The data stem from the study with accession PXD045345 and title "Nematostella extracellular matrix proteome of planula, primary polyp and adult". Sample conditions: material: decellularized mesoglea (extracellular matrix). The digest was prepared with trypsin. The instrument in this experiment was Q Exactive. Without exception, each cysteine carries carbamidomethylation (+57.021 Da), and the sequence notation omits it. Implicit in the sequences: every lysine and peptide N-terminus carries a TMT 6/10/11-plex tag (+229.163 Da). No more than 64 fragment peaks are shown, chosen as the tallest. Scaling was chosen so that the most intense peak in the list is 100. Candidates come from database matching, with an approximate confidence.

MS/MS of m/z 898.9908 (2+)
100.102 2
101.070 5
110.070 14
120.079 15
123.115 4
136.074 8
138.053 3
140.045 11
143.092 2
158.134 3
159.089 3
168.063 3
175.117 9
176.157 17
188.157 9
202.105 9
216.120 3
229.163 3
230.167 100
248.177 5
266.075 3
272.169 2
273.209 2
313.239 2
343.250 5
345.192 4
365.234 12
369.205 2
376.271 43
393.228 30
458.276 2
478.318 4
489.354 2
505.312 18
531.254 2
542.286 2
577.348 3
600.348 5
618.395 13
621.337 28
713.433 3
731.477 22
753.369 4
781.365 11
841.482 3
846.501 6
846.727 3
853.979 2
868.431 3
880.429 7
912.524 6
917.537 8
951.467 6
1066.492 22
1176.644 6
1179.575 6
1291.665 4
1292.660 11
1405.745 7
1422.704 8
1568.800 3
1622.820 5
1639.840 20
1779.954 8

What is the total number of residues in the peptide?
11 residues long.

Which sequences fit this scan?
YLDCVADLLEK
Probability: 99%

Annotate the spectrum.
136.074 = imm(Y); 230.167 = whole tag; 365.234 = a1+; 376.271 = y1+; 393.228 = b1+; 478.318 = a2+; 505.312 = y2+; 618.395 = y3+; 621.337 = b3+; 731.477 = y4+; 753.369 = a4+; 781.365 = b4+; 846.501 = y5+; 880.429 = b5+; 917.537 = y6+; 951.467 = b6+; 1066.492 = b7+; 1176.644 = y8+; 1179.575 = b8+; 1291.665 = y9+; 1292.660 = b9+

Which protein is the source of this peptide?
Aldehyde dehydrogenase domain-containing protein (NEMVEDRAFT_v1g102986, A7S3J2), residues 65 to 75.